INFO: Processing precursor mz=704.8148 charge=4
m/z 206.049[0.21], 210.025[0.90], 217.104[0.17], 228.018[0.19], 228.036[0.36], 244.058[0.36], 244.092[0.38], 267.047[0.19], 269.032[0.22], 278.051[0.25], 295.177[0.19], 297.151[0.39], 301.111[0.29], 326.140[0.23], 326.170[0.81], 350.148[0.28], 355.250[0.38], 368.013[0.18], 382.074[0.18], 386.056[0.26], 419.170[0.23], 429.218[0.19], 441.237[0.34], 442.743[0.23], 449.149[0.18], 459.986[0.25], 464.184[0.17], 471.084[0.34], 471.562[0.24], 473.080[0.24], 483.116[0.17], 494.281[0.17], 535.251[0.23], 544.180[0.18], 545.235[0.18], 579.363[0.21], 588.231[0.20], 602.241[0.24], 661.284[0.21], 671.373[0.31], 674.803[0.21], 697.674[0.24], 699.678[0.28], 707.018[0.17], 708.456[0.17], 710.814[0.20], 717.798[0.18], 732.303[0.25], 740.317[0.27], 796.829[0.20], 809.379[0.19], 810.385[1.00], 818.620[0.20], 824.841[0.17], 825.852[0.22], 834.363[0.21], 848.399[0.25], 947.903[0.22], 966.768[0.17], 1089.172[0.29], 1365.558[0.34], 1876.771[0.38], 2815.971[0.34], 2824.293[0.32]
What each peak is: 535.251 (y4) | 740.317 (b12^2) | 810.385 (y6) | 824.841 (b13-NH3^2) | 1365.558 (b11) | 1876.771 (b15-NH3)
Plausible peptides:
1. NC[Carbamidomethyl]NELKDTFENNWNNLFQWDSK [0.55]
Observed mass: 2815.230 Da

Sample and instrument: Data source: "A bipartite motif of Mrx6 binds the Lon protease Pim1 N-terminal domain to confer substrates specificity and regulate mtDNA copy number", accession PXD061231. Sample species: Saccharomyces cerevisiae. The sample: material: mitochondria. The protein sample was treated with trypsin for digestion. Instrument for these spectra: impact II. Charge deconvolution was applied to those fragments whose charge was readable.